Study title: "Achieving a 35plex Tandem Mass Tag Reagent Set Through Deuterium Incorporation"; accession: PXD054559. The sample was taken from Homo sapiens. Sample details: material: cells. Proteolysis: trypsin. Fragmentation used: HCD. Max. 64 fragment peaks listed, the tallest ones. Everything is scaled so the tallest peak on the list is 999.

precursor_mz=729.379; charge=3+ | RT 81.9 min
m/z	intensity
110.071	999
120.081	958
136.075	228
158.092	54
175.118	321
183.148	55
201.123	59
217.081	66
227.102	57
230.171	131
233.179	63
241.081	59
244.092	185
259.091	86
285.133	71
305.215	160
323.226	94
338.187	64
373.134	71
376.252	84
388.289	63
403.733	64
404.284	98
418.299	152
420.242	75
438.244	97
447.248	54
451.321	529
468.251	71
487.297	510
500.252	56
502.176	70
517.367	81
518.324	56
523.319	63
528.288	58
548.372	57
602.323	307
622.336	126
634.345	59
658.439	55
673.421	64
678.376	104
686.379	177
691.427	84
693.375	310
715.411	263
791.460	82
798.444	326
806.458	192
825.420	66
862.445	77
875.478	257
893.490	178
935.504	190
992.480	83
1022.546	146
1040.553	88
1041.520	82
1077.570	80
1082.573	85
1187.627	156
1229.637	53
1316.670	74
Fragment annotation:
| m/z | ion |
|---|---|
| 175.118 | y1 +R |
| 487.297 | y5 |
| 602.323 | y6 +N[Deamidated] |
| 715.411 | y7 +L |
| 862.445 | y8 +M[Oxidation] |
| 500.252 | y9++ +H |
| 420.242 | b1 +[TMTpro]-D |
| 622.336 | b3 +TT |
| 693.375 | b4 +A |
| 806.458 | b5 +L |
| 893.490 | b6 +S |
| 1040.553 | b7 +F |
| 1187.627 | b8 +F |
| 158.092 | y1-NH3 |
| 798.444 | y8-CH4SO |
| 935.504 | y9-CH4SO |
| 1082.573 | y10-CH4SO |
| 1229.637 | y11-CH4SO |
| 1316.670 | y12-CH4SO |
| 875.478 | b6-H2O |
| 1022.546 | b7-H2O |
| 201.123 | int LS |
| 244.092 | int N[Deamidated]GA |
| 285.133 | int FH |
| 110.071 | H immonium |
| 120.081 | F immonium |
| 305.215 | cleaved tag |
Proposed peptides:
* [TMTpro]-DTTALSFFHM[Oxidation]LN[Deamidated]GAALR (0.99)
Modified residues: a TMTpro tag on the N-terminus, oxidation on M10 and deamidation on N12
Formula: C91[13C]7H153N23[15N]2O29S
Calculated mass: 2185.1162 Da
Share of listed intensity explained: 64%
Cleavages seen: 12 of 16
Source protein: Leucine-rich PPR motif-containing protein, mitochondrial (LRPPRC, P42704)
Residues: 783-799